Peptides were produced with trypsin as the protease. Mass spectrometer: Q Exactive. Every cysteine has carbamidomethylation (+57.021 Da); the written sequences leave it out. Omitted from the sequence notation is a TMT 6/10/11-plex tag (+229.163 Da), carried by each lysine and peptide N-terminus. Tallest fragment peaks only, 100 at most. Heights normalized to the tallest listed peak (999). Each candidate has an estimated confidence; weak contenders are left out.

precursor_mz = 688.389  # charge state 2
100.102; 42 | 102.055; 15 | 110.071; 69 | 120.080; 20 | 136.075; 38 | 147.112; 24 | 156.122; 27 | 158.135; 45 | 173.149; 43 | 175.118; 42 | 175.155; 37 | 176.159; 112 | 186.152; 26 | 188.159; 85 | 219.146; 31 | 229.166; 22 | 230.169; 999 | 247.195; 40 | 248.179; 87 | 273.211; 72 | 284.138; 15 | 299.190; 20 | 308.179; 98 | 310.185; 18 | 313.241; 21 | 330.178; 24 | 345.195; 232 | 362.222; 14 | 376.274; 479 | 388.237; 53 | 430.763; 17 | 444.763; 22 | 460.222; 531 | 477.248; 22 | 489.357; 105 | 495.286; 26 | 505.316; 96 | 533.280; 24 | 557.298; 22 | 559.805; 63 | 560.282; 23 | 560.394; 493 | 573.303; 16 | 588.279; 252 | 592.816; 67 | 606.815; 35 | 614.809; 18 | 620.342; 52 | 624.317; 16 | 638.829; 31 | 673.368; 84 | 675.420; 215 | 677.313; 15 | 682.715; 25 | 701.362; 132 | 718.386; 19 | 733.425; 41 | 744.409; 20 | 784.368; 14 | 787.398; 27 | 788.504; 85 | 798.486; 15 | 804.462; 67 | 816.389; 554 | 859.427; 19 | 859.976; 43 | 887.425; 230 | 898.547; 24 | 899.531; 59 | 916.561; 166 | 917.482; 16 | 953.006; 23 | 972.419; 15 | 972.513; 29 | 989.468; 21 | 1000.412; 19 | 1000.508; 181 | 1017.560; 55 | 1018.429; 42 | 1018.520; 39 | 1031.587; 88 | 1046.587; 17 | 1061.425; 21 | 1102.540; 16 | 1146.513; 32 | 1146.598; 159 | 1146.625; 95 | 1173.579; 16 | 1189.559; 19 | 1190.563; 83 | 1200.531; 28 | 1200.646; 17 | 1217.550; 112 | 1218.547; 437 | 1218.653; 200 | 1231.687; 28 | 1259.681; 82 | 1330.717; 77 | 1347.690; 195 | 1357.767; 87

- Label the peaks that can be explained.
  376.274 = y1 +K, 489.357 = y2 +L, 560.394 = y3 +A, 675.420 = y4 +D, 788.504 = y5 +I, 916.561 = y6 +Q, 1031.587 = y7 +D, 345.195 = b1 +D, 460.222 = b2 +D, 588.279 = b3 +Q, 701.362 = b4 +I, 816.389 = b5 +D, 887.425 = b6 +A, 1000.508 = b7 +L, 898.547 = y6-H2O, 899.531 = y6-NH3, 560.282 = a3, 673.368 = a4, 859.427 = a6, 972.513 = a7, 230.169 = cleaved tag

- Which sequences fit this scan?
  DDQIDALK, probability 0.90

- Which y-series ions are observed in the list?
  y1, y2, y3, y4, y5, y6 and y7.

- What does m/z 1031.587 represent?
  The ion y7 gives the peak at m/z 1031.587; it corresponds to the last 7 residues (DQIDALK), charge 1+.